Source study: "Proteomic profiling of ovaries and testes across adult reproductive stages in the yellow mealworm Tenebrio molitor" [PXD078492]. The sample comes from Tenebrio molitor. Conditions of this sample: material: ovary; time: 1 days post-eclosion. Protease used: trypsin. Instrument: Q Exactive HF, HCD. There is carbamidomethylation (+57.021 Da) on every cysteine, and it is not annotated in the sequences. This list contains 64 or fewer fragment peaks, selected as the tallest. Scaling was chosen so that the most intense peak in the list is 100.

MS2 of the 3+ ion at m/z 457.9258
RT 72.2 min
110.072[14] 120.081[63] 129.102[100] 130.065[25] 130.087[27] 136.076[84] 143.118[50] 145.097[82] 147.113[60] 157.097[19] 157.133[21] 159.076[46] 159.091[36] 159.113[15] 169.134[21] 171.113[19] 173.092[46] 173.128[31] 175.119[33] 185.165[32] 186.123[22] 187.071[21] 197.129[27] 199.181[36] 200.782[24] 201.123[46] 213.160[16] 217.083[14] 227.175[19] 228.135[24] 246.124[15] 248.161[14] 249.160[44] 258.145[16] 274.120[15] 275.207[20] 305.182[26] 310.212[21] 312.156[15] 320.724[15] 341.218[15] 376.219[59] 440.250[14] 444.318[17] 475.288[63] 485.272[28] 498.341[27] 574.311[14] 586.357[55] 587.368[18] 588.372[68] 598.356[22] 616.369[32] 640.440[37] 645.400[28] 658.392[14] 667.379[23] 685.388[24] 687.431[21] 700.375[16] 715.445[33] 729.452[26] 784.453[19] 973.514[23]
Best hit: TALLSWNPVDKK, high
Elemental formula: C63H102N16O18; Calculated monoisotopic mass: 1370.7558 Da; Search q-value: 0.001; Protein: Uncharacterized protein (GEV33_004641, A0A8J6HP12); Position in protein: 830-841
What each peak is: 147.113 y1, 275.207 y2, 586.357 y5, 973.514 y8, 173.092 b2, 129.102 y1-H2O, 130.087 y1-NH3, 145.097 a2, 159.091 imm. W
Likely also present: KLGGEISVLVAGTK [z=3] - 248.161 y2, 305.182 y3, 376.219 y4, 475.288 y5, 485.272 b5, 588.372 y6, 598.356 b6, 685.388 b7, 784.453 b8